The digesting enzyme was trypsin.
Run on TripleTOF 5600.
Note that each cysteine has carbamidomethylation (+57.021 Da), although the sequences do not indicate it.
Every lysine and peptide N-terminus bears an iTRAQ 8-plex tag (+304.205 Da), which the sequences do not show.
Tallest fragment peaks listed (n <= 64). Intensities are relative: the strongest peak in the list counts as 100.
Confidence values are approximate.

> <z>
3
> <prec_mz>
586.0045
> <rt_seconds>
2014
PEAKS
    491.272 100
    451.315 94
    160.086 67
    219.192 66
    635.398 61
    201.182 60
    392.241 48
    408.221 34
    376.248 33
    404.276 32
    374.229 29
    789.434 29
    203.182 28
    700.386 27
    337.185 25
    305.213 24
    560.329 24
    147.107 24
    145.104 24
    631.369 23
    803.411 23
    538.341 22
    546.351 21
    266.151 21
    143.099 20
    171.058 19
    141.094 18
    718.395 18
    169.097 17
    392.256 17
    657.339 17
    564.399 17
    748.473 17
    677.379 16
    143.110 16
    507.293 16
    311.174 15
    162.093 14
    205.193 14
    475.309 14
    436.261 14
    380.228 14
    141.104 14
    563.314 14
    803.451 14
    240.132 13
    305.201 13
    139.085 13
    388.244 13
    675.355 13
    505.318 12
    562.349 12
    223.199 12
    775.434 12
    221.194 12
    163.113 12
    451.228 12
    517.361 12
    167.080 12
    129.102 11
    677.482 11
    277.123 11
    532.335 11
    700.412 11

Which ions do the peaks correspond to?
b2: 491.272
y1: 451.315
b1: 376.248
cleaved tag: 305.213
a3: 560.329
b5: 803.411
b4-18: 657.339
y2: 564.399
b4: 675.355
y3: 677.482

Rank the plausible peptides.
ADPSQFELLK
Assignment confidence: 99%
Competing matches: none

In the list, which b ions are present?
b1, b2, b4 and b5.

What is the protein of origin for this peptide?
Ribosomal protein S6 kinase alpha-1 (Rps6ka1, P18653), residues 57 to 66; the same sequence is also encoded elsewhere (other genes: 4).

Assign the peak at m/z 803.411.
The identity of the m/z 803.411 peak is b5: the first 5 residues (ADPSQ), charge 1+.

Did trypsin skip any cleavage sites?
Count: 0.